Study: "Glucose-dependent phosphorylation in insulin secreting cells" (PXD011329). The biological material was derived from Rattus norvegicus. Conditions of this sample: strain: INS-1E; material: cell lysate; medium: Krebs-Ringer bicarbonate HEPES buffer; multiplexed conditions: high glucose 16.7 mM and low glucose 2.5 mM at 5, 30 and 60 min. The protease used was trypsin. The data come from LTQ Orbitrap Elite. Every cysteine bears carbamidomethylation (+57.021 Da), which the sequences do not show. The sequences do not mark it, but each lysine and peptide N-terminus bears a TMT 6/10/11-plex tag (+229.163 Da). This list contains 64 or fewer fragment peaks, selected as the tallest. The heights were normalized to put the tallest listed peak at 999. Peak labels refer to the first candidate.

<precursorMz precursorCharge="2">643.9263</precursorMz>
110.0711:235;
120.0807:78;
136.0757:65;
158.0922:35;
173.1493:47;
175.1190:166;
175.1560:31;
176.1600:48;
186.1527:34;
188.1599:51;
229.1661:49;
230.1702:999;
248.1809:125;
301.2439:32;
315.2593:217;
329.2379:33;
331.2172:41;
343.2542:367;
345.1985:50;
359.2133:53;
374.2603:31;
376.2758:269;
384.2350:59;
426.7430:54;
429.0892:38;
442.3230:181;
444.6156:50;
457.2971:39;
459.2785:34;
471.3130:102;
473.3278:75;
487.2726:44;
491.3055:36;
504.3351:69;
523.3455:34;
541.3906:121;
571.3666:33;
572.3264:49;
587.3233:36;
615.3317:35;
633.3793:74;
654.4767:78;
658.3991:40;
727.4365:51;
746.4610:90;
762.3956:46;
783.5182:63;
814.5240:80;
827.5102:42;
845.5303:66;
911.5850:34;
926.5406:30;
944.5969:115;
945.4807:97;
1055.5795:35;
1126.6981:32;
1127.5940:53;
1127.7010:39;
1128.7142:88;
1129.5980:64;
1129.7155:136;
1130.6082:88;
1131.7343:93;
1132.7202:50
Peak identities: y1 at 376.28, y2 at 504.34, y3 at 633.38, y4 at 746.46, y5 at 845.53, y6 at 944.60, b1 at 343.25, b2 at 442.32, b3 at 541.39, b4 at 654.48, b5 at 783.52, b6 at 911.59, a1 at 315.26, intact tag at 230.17
Sequences that fit: {"IVVLEQK": 0.99}
Modified residues: only the fixed ones; Elemental formula: C54[13C]8H109N11[15N]2O15; Calculated monoisotopic mass: 1285.8375 Da; Cleavages seen: 6 of 6; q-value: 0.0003; Protein match: Golgin subfamily A member 1 (Golga1, A6JEW1); Organism: Rattus norvegicus; Measured neutral mass: 1285.838 Da; Order taken from the database: none